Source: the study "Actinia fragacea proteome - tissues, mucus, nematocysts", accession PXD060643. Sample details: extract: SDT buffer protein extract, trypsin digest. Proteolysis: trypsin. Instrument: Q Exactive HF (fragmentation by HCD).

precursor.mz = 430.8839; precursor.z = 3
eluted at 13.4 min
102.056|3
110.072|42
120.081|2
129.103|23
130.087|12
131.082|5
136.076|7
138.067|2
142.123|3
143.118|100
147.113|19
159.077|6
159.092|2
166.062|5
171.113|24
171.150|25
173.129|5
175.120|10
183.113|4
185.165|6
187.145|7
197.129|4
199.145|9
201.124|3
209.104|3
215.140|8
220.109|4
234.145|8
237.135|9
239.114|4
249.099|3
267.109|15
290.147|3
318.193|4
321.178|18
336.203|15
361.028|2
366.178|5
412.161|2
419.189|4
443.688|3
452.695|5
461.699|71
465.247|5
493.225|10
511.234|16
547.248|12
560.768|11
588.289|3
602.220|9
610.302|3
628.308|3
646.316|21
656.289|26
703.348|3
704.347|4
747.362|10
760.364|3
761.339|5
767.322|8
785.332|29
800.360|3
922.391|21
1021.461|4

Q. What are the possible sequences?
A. AVVVHEYGDSSK
How sure: confident

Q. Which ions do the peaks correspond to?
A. 143.118 is a(2); 461.699 is y(8)++; 110.072 is Imm-H; 785.332 is y(7); 656.289 is y(6); 171.150 is internal VV-CO; 171.113 is b(2); 129.103 is y(1)-H2O; 922.391 is y(8); 147.113 is y(1); 321.178 is y(3); 511.234 is y(9)++; 336.203 is internal VVH; 267.109 is internal HE; 130.087 is y(1)-NH3; 560.768 is y(10)++; 493.225 is y(5); 237.135 is internal VH; 199.145 is internal VV; 767.322 is y(7)-H2O; 234.145 is y(2); 136.076 is Imm-Y; 465.247 is internal VVHE; 366.178 is internal VHE; 452.695 is y(8)-H2O++; 239.114 is internal HE-CO; 1021.461 is y(9); 249.099 is internal HE-H2O; 102.056 is Imm-E; 610.302 is y(11)++

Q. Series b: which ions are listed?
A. b2.

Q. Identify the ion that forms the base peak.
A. At m/z 143.118: a(2), corresponding to the first 2 residues (AV), charge 1+, minus CO.

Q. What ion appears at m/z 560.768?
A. That's y(10)++ at m/z 560.768, in other words the last 10 residues (VVHEYGDSSK), charge 2+.